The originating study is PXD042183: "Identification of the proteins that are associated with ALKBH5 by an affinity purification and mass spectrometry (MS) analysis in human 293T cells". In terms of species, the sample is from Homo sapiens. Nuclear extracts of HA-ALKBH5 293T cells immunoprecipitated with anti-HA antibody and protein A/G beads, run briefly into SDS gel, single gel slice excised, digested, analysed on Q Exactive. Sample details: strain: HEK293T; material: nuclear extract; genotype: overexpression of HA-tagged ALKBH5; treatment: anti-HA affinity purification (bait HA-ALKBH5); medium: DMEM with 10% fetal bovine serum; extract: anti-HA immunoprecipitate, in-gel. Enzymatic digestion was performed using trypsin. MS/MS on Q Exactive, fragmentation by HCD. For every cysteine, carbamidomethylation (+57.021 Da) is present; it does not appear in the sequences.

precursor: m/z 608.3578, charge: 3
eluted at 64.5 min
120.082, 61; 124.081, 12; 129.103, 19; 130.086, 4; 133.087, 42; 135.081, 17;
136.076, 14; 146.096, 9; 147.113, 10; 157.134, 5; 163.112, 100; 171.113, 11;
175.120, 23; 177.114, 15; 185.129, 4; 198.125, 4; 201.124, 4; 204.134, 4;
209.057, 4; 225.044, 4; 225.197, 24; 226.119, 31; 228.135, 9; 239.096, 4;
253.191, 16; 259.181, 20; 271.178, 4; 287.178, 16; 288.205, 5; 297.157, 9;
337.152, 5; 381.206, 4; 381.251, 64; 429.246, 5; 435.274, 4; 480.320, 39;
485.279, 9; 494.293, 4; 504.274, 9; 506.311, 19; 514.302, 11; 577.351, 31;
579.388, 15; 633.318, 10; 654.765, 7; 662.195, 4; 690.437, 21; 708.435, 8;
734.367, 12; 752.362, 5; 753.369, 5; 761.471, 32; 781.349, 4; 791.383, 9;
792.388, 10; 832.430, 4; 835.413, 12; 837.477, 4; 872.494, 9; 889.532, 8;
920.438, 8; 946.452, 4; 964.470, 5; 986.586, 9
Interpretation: (+26.02)-LLQVVEEPQALAAFLR
Confidence: high
Calculated monoisotopic mass: 1822.0353 Da; Precursor mass error: +8.9 ppm; Bond coverage: 14 of 15; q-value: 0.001; Precursor neutral mass: 1822.052 Da
Interpreted peaks:
imm. F 120.082
AL-CO internal 157.134
y1 175.120
AL internal 185.129
PQ-CO internal 198.125
a2 225.197
PQ internal 226.119
QV internal 228.135
b2 253.191
y2-NH3 271.178
y2 288.205
PQA internal 297.157
b3 381.251
y3 435.274
b4 480.320
y9-NH3²⁺ 485.279
y4 506.311
y5 577.351
b5 579.388
y6 690.437
b6 708.435
y7 761.471
b7 837.477
y8 889.532
y9 986.586